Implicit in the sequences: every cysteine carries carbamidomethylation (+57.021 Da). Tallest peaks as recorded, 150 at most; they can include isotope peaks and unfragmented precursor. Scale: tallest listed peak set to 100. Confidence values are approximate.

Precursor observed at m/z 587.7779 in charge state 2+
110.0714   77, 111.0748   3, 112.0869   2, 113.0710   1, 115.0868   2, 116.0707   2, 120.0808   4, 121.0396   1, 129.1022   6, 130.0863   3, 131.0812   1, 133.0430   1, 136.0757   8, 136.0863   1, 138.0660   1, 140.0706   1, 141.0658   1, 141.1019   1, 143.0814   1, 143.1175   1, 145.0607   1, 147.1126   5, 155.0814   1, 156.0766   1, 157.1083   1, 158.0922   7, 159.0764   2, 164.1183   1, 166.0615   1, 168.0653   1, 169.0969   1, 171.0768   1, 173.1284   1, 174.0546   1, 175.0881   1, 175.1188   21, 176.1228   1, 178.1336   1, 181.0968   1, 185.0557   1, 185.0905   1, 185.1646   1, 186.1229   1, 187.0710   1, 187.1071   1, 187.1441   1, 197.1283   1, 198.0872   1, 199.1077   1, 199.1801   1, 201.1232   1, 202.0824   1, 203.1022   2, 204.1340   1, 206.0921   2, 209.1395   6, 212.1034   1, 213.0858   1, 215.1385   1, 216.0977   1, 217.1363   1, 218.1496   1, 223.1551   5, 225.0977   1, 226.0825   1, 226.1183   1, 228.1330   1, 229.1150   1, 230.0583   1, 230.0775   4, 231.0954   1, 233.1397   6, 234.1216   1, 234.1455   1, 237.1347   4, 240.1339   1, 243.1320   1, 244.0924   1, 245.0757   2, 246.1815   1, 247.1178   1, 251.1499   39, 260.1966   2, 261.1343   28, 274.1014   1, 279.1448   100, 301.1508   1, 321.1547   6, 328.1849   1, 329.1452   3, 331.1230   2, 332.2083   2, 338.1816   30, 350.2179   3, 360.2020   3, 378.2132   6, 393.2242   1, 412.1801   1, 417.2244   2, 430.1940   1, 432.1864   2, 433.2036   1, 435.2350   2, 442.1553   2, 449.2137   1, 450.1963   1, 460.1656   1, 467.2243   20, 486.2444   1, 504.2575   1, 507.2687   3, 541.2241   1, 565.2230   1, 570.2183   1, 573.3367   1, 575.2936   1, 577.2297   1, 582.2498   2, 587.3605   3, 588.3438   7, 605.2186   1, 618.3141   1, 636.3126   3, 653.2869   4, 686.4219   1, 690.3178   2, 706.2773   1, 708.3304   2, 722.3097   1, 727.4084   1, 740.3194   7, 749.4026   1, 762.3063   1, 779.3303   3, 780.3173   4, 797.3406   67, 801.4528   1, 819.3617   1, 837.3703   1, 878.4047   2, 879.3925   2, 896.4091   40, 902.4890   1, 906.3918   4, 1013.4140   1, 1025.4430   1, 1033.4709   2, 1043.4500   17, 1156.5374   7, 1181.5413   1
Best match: (fo)-LHVGSADEYR, very likely, 90%
Theoretical neutral mass: 1173.5415 Da
Backbone bonds with an ion: 9 of 9
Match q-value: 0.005
Observed mass: 1173.541 Da
Order taken from the database: none
Marked peaks: y1 +R 175.1188, y2 +Y 338.1816, y3 +E 467.2243, y4 +D 582.2498, y5 +A 653.2869, y6 +S 740.3194, y7 +G 797.3406, y8 +V 896.4091, y9 +H 1033.4709, b2 +(fo)-LH 279.1448, b3 +V 378.2132, b4 +G 435.2350, b7 +SAD 708.3304, b8 +E 837.3703, y1-H2O 157.1083, y1-NH3 158.0922, y2-NH3 321.1547, y3-H2O 449.2137, y3-NH3 450.1963, y4-NH3 565.2230, y6-H2O 722.3097, y7-H2O 779.3303, y7-NH3 780.3173, y8-H2O 878.4047, b2-H2O 261.1343, b3-H2O 360.2020, b4-H2O 417.2244, b5-H2O 504.2575, b6-H2O 575.2936, b7-H2O 690.3178, b8-H2O 819.3617, a2 251.1499, a3 350.2179, internal-SA-CO 131.0812, internal-SA-H2O 141.0658, internal-GS 145.0607, internal-SA 159.0764, internal-AD 187.0710, internal-GSA-H2O 198.0872, internal-HV-CO 209.1395, internal-GSA 216.0977, internal-HV 237.1347, internal-DE 245.0757, internal-SAD 274.1014, internal-GSAD 331.1230, H immonium 110.0714, R-NH3 immonium 112.0869, Y immonium 136.0757, H immonium iso1 111.0748, y1 iso1 176.1228

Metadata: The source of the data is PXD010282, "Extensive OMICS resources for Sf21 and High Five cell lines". Species in the dataset: Spodoptera frugiperda and Trichoplusia ni. Experimental condition: strain: Sf21; material: cells; extract: tryptic peptides, high pH reversed-phase prefractionated; method: MaxQuant Andromeda peak list, HCD FTMS. For digestion, trypsin was used. Peaks come from MaxQuant's processed lists, in which most multiply charged fragments are given as 1+.